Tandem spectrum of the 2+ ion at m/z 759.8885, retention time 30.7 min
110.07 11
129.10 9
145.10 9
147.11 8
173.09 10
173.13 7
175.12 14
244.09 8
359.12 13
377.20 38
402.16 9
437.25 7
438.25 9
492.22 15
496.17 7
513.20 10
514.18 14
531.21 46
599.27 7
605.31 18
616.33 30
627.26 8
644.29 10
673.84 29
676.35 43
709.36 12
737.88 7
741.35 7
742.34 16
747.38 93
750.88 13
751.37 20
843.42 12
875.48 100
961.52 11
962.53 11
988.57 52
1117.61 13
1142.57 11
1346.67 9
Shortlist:
  TADNEIKAAIDAMR (very high)
Modified residues: none | Formula: C62H107N19O23S | Theoretical neutral mass: 1517.7508 Da | Precursor error: +7.7 ppm | Matched intensity: 83% | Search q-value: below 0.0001 | Measured neutral mass: 1517.762 Da | Order not shown by the fragments: A12-M13
Fragment matches: [(175.12, "y1"), (377.20, "y3"), (492.22, "y4"), (605.31, "y5"), (676.35, "y6"), (747.38, "y7"), (875.48, "y8"), (988.57, "y9"), (1117.61, "y10"), (616.33, "y11++"), (673.84, "y12++"), (709.36, "y13++"), (173.09, "b2"), (402.16, "b4"), (531.21, "b5"), (644.29, "b6"), (843.42, "b8"), (1142.57, "b11"), (513.20, "b5-H2O"), (514.18, "b5-NH3"), (145.10, "a2"), (750.88, "prec-H2O++"), (751.37, "prec-NH3++"), (244.09, "int. NE"), (359.12, "int. DNE")]

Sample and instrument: The study's record names Nitratidesulfovibrio vulgaris str. Hildenborough and Methanococcus maripaludis S2. Conditions of this sample: material: whole cells; medium: CCMA medium, anaerobic, 37 °C; time: stationary phase. Cleavage enzyme: trypsin. Acquired on Orbitrap Exploris 480 with HCD.